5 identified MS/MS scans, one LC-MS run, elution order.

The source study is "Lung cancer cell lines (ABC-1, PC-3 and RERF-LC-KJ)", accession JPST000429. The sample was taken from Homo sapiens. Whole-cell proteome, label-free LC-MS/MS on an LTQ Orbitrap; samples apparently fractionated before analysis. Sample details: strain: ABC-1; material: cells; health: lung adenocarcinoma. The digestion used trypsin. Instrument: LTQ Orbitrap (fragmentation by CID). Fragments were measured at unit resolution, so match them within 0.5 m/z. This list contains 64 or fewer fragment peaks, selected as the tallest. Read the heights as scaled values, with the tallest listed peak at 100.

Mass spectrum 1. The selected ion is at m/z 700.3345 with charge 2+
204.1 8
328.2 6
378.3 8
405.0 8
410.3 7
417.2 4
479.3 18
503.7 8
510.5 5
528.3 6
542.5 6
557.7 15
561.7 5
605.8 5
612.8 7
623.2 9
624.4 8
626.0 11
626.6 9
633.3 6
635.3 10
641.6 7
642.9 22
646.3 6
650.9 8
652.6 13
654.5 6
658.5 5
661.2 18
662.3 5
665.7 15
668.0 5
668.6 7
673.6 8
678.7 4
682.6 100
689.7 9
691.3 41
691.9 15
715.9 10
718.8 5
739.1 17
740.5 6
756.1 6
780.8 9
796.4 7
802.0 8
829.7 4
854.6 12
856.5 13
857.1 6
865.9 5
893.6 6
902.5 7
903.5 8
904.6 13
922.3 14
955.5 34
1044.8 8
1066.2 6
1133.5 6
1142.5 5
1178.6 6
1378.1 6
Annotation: y2 at 204.1, y3 at 378.3, a5 at 417.2, y4 at 479.3, b6-H2O at 528.3, y9(2+) at 542.5, y5 at 626.6, b7 at 661.2, b7 M+1 at 662.3, precursor-H2O(2+) at 691.3, y7 at 854.6, b9-H2O at 903.5, b9-NH3 at 904.6, y8 at 955.5, b11-H2O at 1178.6
Proposed peptides:
* TGGTQTDLFTC[+71.0371]GK - fairly high

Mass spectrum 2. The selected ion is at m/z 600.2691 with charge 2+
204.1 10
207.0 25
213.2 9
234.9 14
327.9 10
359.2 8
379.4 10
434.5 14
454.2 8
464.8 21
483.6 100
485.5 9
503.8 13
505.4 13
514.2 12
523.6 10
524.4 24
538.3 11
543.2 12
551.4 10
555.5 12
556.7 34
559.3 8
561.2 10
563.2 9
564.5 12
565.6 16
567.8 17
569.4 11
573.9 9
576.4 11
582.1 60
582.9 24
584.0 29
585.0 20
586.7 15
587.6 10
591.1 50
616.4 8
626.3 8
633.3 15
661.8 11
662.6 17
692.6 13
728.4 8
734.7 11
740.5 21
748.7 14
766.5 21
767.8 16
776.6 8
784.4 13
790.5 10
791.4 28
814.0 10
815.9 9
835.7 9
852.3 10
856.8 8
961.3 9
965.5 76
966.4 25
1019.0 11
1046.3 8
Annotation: y2 at 204.1, y4 at 434.5, y8(2+) at 483.6, b4 at 538.3, y9(2+) at 556.7, precursor-H2O(2+) at 591.1, y6 at 662.6, b6 at 766.5, y7 at 791.4, y8 at 965.5, y8 M+1 at 966.4
Proposed peptides:
* SFC[+71.0371]EDLTEGK - fairly high

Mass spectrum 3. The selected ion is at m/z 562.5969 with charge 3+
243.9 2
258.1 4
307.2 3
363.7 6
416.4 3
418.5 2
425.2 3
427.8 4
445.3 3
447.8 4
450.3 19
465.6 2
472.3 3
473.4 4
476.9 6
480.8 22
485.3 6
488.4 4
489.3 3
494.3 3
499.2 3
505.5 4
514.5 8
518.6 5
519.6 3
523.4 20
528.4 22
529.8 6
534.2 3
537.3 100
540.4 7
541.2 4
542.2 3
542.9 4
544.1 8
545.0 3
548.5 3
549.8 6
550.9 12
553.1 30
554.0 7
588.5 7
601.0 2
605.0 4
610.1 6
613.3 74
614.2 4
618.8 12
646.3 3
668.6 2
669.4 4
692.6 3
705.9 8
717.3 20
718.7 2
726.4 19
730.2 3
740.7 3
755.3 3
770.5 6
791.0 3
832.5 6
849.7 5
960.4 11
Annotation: y6(2+) at 427.8, y3 at 450.3, b8(2+) at 480.8, y7(2+) at 485.3, b9-H2O(2+) at 528.4, b9(2+) at 537.3, y12(3+) at 544.1, y8(2+) at 549.8, y4 at 613.3, y4 M+1 at 614.2, b10(2+) at 618.8, b6 at 717.3, y5 at 726.4, b7 at 832.5, b8 at 960.4
Proposed peptides:
* GHFFVEDQIYC[+71.0371]EK - fairly high

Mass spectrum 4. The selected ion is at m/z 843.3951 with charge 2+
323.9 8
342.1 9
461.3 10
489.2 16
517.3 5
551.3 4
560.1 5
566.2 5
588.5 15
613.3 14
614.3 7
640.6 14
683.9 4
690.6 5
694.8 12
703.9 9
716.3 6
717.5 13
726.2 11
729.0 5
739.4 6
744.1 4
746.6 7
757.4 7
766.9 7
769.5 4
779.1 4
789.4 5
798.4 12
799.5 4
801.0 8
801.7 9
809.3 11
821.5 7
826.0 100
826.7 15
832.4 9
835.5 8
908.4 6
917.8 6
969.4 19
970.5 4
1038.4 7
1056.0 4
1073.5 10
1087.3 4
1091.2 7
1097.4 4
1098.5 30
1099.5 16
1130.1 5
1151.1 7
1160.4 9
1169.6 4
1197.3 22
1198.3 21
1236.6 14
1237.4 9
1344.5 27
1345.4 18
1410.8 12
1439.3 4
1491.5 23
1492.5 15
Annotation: b3 at 342.1, a4 at 461.3, b4 at 489.2, b5 at 588.5, y4 at 613.3, y4 M+1 at 614.3, b6 at 717.5, y5 at 726.2, y11(2+) at 746.6, b7 at 832.4, y7 at 969.4, y7 M+1 at 970.5, b9 at 1073.5, y8 at 1098.5, y8 M+1 at 1099.5, y9 at 1197.3, y9 M+1 at 1198.3, b10 at 1236.6, y10 at 1344.5, y10 M+1 at 1345.4, b11 at 1410.8, y11 at 1491.5, y11 M+1 at 1492.5
Proposed peptides:
* GHFFVEDQIYC[+71.0371]EK - fairly high

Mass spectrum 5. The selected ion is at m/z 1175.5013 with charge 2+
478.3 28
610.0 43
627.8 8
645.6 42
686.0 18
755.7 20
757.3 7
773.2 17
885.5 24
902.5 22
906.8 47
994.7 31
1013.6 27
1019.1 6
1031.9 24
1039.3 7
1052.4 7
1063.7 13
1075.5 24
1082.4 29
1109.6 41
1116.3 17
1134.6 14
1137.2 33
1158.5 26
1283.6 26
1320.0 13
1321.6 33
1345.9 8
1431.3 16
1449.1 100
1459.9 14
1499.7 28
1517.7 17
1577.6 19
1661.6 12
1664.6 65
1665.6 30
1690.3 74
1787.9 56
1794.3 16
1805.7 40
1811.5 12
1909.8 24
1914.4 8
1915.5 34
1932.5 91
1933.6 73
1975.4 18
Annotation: y5 at 645.6, b5 at 686.0, y6 at 773.2, y7-NH3 at 885.5, y7 at 902.5, y14(2+) at 906.8, y8-H2O at 1013.6, y16(2+) at 1052.4, b9-NH3 at 1116.3, y12-H2O at 1499.7, y12 at 1517.7, b12 at 1577.6, y13 at 1664.6, y13 M+1 at 1665.6
Proposed peptides:
* DMEYFFGENWEEQVQC[+71.0371]PK - fairly high